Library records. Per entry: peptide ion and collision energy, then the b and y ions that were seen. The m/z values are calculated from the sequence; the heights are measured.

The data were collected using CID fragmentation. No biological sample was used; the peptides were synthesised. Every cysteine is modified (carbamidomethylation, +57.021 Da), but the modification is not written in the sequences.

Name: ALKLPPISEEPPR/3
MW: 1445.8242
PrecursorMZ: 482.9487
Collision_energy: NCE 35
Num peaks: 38
136.59 1 y2++
157.12 4 b3++
175.12 4 y1
185.12 10 y3++
185.13 10 b2
249.64 2 y4++
262.18 2 b5++
272.17 5 y2
310.71 44 b6++
313.22 6 b3
314.16 7 y5++
357.67 54 y6++
367.25 27 b7++
369.22 100 y3
410.77 17 b8++
414.22 2 y7++
426.31 18 b4
462.74 7 y8++
475.29 15 b9++
498.27 36 y4
511.27 21 y9++
523.36 8 b5
539.81 72 b10++
567.81 10 y10++
588.34 2 b11++
620.41 4 b6
627.31 19 y5
631.86 25 y11++
636.86 2 b12++
688.40 2 y12++
714.34 44 y6
733.50 35 b7
820.53 7 b8
827.43 2 y7
924.48 1 y8
949.57 2 b9
1021.53 1 y9
1078.61 2 b10

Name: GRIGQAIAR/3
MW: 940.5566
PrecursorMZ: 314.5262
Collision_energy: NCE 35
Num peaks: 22
164.11 1 b3++
175.12 13 y1
180.12 30 y3++
192.62 1 b4++
214.13 10 b2
215.64 23 y4++
246.16 93 y2
256.65 68 b5++
279.67 6 y5++
292.17 56 b6++
308.18 43 y6++
327.21 5 b3
348.71 50 b7++
359.24 100 y3
364.72 12 y7++
384.23 12 b8++
384.24 12 b4
430.28 81 y4
512.29 18 b5
558.34 1 y5
583.33 19 b6
696.42 1 b7

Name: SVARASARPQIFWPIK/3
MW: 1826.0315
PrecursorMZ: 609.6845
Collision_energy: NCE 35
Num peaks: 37
179.13 1 y3++
187.11 2 b2
243.15 1 b5++
258.14 1 b3
260.20 1 y2
272.17 1 y4++
322.18 1 b7++
357.25 5 y3
400.23 4 b8++
402.24 1 y6++
414.25 1 b4
448.76 1 b9++
466.27 1 y7++
485.28 1 b5
512.79 2 b10++
514.80 2 y8++
543.33 2 y4
569.33 7 b11++
572.32 1 b6
642.86 20 b12++
643.35 21 b7
671.89 1 y11++
690.40 1 y5
707.40 3 y12++
735.90 93 b13++
784.43 8 b14++
785.45 2 y13++
799.45 1 b8
803.48 2 y6
840.97 100 b15++
870.51 1 y15++
896.51 1 b9
931.54 1 y7
1028.59 2 y8
1284.72 1 b12
1470.80 1 b13
1567.85 1 b14

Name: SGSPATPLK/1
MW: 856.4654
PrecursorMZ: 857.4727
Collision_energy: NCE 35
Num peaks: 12
260.20 3 y2
329.15 1 b4
357.25 100 y3
400.18 2 b5
458.30 16 y4
501.23 11 b6
529.33 2 y5
598.28 1 b7
626.39 80 y6
711.37 13 b8
713.42 15 y7
770.44 2 y8

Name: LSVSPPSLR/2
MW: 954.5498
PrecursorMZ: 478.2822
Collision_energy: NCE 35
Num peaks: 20
175.12 1 y1
201.12 14 b2
236.65 1 y4++
285.17 28 y5++
288.20 1 y2
300.19 5 b3
328.69 2 y6++
375.24 1 y3
378.22 23 y7++
387.22 44 b4
421.74 2 y8++
472.29 5 y4
484.28 1 b5
569.34 100 y5
581.33 1 b6
656.37 85 y6
668.36 1 b7
755.44 40 y7
781.45 1 b8
842.47 6 y8

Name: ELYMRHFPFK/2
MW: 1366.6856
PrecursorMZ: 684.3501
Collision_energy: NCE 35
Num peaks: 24
243.13 1 b2
294.18 3 y2
338.18 1 y5++
347.17 1 b5++
391.23 26 y3
406.20 1 b3
415.70 1 b6++
416.23 1 y6++
481.76 2 y7++
489.24 5 b7++
537.76 6 b8++
538.30 21 y4
563.29 7 y8++
611.30 18 b9++
675.36 100 y5
693.34 5 b5
830.40 13 b6
831.46 7 y6
962.50 4 y7
977.47 56 b7
1074.52 1 b8
1125.57 4 y8
1221.59 5 b9
1238.65 1 y9

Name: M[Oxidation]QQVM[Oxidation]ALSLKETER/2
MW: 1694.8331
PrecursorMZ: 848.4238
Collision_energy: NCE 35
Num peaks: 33
276.10 7 b2
304.16 2 y2
404.16 28 b3
405.21 28 y3
488.28 1 y8++
503.23 19 b4
523.80 1 y9++
534.25 47 y4
581.80 1 b10++
597.31 3 y10++
646.32 6 b11++
646.85 6 y11++
650.26 9 b5
662.35 47 y5
696.85 1 b12++
710.88 29 y12++
721.30 9 b6
774.91 4 y13++
775.43 44 y6
834.38 17 b7
862.46 100 y7
921.42 9 b8
975.55 41 y8
1034.50 10 b9
1046.58 56 y9
1162.60 3 b10
1193.62 75 y10
1291.64 16 b11
1292.69 36 y11
1392.69 4 b12
1420.75 15 y12
1521.73 10 b13
1548.81 1 y13

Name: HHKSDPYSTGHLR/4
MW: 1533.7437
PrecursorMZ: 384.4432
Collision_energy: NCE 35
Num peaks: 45
138.07 1 b2++
161.43 1 y4+++
175.12 1 y1
195.12 1 y5+++
202.11 3 b3++
202.43 3 b5+++
213.13 2 y3++
224.13 1 y6+++
241.65 2 y4++
245.63 2 b4++
275.13 3 b2
278.48 1 y7+++
288.20 4 y2
289.14 1 b7+++
292.17 1 y5++
303.14 100 b5++
310.83 27 y8+++
318.15 1 b8+++
335.69 3 y6++
349.17 1 y9+++
351.67 1 b6++
351.83 1 b9+++
378.18 1 y10+++
403.22 1 b3
416.52 2 b11+++
417.22 4 y7++
420.88 1 y11+++
425.26 2 y3
433.20 1 b7++
465.74 64 y8++
466.57 44 y12+++
476.72 1 b8++
482.28 3 y4
490.25 1 b4
523.26 1 y9++
527.24 1 b9++
555.75 1 b10++
566.77 1 y10++
583.33 2 y5
605.28 5 b5
624.28 1 b11++
630.82 1 y11++
670.36 11 y6
833.43 2 y7
930.48 1 y8

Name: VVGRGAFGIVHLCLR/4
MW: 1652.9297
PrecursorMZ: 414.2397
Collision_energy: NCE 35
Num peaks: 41
144.61 1 y2++
175.12 1 y1
199.14 15 b2
224.62 1 y3++
233.46 1 y5+++
235.15 1 b5++
266.49 1 y6+++
270.67 1 b6++
281.16 1 y4++
288.20 1 y2
304.18 1 y7+++
323.19 1 y8+++
344.20 1 b7++
349.69 4 y5++
372.21 3 y9+++
372.71 3 b8++
402.91 1 b12+++
412.27 1 b4
448.23 3 y3
455.77 1 y7++
456.25 1 b13+++
466.93 1 y12+++
469.29 1 b5
478.79 1 b10++
484.28 1 y8++
518.96 100 y14+++
540.33 1 b6
547.32 2 b11++
557.81 3 y9++
561.32 3 y4
593.33 1 y10++
621.84 1 y11++
687.39 1 b7
698.38 2 y5
728.40 1 y13++
740.42 1 b14++
744.42 1 b8
777.94 1 y14++
797.45 1 y6
857.50 1 b9
956.57 1 b10